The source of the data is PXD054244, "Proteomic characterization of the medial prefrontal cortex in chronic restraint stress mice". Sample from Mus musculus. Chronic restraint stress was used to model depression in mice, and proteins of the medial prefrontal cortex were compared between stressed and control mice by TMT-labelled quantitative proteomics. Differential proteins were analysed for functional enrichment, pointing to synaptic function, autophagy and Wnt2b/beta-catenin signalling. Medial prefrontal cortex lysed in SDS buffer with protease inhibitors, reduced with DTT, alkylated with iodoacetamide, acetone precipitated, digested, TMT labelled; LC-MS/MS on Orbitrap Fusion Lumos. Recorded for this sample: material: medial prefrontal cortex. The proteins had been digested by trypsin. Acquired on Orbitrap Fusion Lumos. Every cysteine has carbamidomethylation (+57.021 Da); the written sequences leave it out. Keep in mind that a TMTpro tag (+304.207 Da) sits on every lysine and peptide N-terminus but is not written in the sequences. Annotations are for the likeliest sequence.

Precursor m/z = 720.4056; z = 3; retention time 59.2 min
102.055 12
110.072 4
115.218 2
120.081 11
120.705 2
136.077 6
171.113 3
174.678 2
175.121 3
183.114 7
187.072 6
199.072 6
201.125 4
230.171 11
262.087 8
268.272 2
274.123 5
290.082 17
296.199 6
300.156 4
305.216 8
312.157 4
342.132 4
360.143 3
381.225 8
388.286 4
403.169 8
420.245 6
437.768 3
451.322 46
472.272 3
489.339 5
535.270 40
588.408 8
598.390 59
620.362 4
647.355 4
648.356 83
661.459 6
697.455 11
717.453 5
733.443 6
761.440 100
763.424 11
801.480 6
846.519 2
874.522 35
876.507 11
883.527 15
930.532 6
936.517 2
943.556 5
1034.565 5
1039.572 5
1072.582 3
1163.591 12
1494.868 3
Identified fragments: 451.322 -> y1, 598.390 -> y2, 697.455 -> y3, 883.527 -> y5, 420.245 -> b1, 535.270 -> b2, 648.356 -> b3, 761.440 -> b4, 874.522 -> b5, 1034.565 -> b6, 1163.591 -> b7, 620.362 -> a3, 733.443 -> a4, 171.113 -> internal IG, 187.072 -> internal GE, 262.087 -> internal CE-CO, 274.123 -> internal IC, 290.082 -> internal CE, 300.156 -> internal EIG, 403.169 -> internal ICE, 102.055 -> immonium E, 120.081 -> immonium F, 305.216 -> cleaved tag
Best match: DDIIICEIGEVFK (very strong)
PTMs: only the fixed ones
Calculated monoisotopic mass: 2158.1841 Da
Share of listed intensity explained: 75%
Backbone bonds with an ion: 11 of 12
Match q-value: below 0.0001
Protein's organism: Mus musculus
Precursor neutral mass: 2158.195 Da